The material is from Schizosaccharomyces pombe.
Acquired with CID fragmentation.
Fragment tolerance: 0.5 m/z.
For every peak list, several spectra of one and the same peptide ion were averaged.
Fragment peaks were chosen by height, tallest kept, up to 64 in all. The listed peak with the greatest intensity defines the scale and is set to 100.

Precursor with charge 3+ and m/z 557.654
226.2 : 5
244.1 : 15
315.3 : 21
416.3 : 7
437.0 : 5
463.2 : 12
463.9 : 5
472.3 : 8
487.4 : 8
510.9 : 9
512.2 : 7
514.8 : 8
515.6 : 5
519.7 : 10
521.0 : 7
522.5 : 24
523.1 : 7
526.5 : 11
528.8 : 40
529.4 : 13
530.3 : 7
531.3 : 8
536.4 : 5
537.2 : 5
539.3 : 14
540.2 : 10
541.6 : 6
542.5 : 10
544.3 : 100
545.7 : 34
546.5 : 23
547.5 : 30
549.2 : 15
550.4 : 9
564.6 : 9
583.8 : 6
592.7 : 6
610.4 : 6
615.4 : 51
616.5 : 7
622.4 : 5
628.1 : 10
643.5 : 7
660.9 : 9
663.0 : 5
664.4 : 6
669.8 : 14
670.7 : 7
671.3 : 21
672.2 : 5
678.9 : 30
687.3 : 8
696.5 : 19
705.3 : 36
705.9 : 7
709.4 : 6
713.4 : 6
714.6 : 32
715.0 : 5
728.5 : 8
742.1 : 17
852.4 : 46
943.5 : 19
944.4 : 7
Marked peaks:
y2 +PK	244.1
y3 +A	315.3
y4 +T	416.3
y5 +A	487.4
y6 +G	544.3
y7 +A	615.4
y8 +I	728.5
y11++ +VSF	531.3
y15++	742.1
b6	610.4
b7 +V	709.4
b9 +SF	943.5
b9++	472.3
b11++ +IA	564.6
b14++ +GAT	678.9
b15++ +A	714.6
y2-H2O	226.2
b15-H2O++	705.3
b10++ or y16+++	528.8
y7 13C	616.5
b9 13C	944.4
Top hit: STPKPVVSFIAGATAPK, 0.99
Protein: Succinate--CoA ligase [ADP-forming] subunit alpha, mitochondrial (SPAC16E8.17c, O13750)
Taxon: Schizosaccharomyces pombe